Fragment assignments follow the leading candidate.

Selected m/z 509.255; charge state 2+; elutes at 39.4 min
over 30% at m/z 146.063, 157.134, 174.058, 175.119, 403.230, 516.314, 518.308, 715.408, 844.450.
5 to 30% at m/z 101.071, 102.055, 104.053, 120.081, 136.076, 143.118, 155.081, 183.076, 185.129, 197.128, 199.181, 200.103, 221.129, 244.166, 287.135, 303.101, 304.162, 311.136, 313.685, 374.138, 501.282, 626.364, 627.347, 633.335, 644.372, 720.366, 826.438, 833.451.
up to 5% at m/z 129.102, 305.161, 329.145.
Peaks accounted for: y1+ +R 175.119, y2+ +E 304.162, y3+ +V 403.230, y4+ +L 516.314, y5+ +Q 644.372, y6+ +A 715.408, y7+ +E 844.450, b1+ +(+42.01)-M 174.058, b2+ +E 303.101, b3+ +A 374.138, y2-NH3+ 287.135, y5-H2O+ 626.364, y5-NH3+ 627.347, y5-H2O++ 313.685, y7-H2O+ 826.438, a1+ 146.063, internal AQ 200.103, internal EAQ-H2O 311.136, internal EAQ 329.145, imm Q 101.071, imm E 102.055, imm M 104.053
First choice: (+42.01)-MEAQLVER
Reliability: high
Modifications: acetylation on the N-terminus | Chemical formula: C42H72N12O15S | Calculated monoisotopic mass: 1016.4961 Da | Cleavages seen: 7 of 7 | Measured neutral mass: 1016.495 Da | Residues the ladder does not order: none

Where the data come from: Digestion: trypsin. The measurements used Orbitrap Fusion as the mass spectrometer and HCD for fragmentation.